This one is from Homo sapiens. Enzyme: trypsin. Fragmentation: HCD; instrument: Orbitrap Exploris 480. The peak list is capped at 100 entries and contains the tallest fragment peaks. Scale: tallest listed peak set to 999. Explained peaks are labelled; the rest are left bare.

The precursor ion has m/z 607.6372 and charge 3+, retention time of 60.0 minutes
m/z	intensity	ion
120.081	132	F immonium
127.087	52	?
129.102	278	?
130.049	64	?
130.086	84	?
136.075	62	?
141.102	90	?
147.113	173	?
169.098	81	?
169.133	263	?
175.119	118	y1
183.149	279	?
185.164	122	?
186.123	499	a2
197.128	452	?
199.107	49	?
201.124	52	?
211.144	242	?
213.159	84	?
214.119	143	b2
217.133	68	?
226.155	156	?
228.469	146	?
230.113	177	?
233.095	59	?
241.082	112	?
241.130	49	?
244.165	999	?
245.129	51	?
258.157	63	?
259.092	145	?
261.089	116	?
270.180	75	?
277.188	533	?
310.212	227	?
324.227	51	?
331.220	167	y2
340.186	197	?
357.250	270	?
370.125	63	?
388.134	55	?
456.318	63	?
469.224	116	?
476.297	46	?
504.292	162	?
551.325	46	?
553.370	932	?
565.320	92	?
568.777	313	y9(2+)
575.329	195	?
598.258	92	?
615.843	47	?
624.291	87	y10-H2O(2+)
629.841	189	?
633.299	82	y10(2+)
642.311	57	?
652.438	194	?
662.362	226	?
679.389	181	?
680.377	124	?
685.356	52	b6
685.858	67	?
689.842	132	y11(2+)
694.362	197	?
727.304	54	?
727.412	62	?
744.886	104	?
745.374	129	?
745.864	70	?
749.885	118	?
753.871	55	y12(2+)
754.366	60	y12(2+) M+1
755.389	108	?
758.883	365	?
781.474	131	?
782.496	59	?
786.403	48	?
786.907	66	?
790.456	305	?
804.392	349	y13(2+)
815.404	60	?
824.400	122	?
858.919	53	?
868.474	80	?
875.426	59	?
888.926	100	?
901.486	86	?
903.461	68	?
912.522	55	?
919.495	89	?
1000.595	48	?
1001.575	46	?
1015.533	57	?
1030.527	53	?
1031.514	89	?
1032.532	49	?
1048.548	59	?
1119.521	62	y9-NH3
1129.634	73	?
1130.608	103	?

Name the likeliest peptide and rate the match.
NVTQIEPFCLETDRR (confident, 99%)
Probable co-eluting peptide: TRFVASKPLEEEEMEVPVLPK (4+, m/z 607.83): 147.113 [y1]; 244.165 [y2]; 258.157 [b2]; 357.250 [y3]; 456.318 [y4]; 504.292 [b4]; 553.370 [y5]; 575.329 [b5]; 652.438 [y6]; 662.362 [b6]; 790.456 [b7]; 912.522 [y8]; 1000.595 [b9]; 1129.634 [b10]